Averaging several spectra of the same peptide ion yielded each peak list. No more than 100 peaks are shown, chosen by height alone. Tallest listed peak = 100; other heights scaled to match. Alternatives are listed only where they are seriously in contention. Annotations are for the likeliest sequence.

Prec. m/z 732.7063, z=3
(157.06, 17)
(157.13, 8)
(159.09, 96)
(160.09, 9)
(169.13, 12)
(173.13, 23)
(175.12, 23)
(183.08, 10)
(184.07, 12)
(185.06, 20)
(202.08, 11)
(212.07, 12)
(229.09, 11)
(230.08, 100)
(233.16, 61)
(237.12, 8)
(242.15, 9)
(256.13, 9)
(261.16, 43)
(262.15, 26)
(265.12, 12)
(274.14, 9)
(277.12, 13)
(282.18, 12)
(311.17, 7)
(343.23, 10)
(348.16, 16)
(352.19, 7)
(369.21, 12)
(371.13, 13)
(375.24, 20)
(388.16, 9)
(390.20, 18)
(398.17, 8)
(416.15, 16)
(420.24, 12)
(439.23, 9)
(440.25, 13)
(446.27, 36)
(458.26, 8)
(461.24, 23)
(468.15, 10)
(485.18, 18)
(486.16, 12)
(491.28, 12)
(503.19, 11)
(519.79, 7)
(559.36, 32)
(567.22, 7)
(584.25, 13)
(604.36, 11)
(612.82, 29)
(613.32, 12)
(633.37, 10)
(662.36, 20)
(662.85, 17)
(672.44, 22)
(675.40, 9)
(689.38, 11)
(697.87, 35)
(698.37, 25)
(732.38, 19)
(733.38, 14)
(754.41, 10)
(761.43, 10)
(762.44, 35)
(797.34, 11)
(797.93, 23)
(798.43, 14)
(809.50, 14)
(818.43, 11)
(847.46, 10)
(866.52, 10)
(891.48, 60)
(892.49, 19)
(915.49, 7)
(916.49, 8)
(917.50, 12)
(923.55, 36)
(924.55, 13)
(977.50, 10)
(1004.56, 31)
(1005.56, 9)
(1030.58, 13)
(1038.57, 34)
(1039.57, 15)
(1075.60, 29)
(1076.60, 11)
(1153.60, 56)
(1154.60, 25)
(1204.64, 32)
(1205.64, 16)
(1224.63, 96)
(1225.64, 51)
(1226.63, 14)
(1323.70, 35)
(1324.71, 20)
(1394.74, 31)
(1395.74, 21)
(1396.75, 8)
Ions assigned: 159.09 immonium W, 160.09 immonium W M+1, 175.12 y1, 202.08 a2, 212.07 b2-H2O, 230.08 b2, 242.15 int(AVA), 256.13 int(SVS-H2O), 262.15 y2, 274.14 int(SVS), 375.24 y3, 388.16 a3, 416.15 b3, 446.27 y4, 485.18 b4-H2O, 486.16 b4-NH3, 503.19 b4, 519.79 y10++, 559.36 y5, 584.25 b5-H2O, 612.82 y12++, 613.32 y12++ M+1, 662.36 y13++, 662.85 y13++ M+1, 672.44 y6, 697.87 y14++, 698.37 y14++ M+1, 754.41 y15++, 797.93 y16++, 798.43 y16++ M+1, 809.50 y7, 847.46 y17++, 866.52 y8, 923.55 y9, 924.55 y9 M+1, 1038.57 y10, 1039.57 y10 M+1, 1153.60 y11, 1154.60 y11 M+1, 1224.63 y12, 1225.64 y12 M+1, 1226.63 y12 M+2, 1323.70 y13, 1324.71 y13 M+1, 1394.74 y14, 1395.74 y14 M+1, 1396.75 y14 M+2
Call: NN[Deamidated]WSVSIAVADDGGHLLALSR
Reliability: moderate, 65%
Close rivals: N[Deamidated]NWSVSIAVADDGGHLLALSR (very low, 30%)
Positional isomers that this scan does not fully resolve.
Source protein: Protein GlcG (glcG, P0AEQ1)
Location: 26-46
Organism: Escherichia coli

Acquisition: Sampled organism(s): Escherichia coli. Tandem mass spectra were obtained by HCD.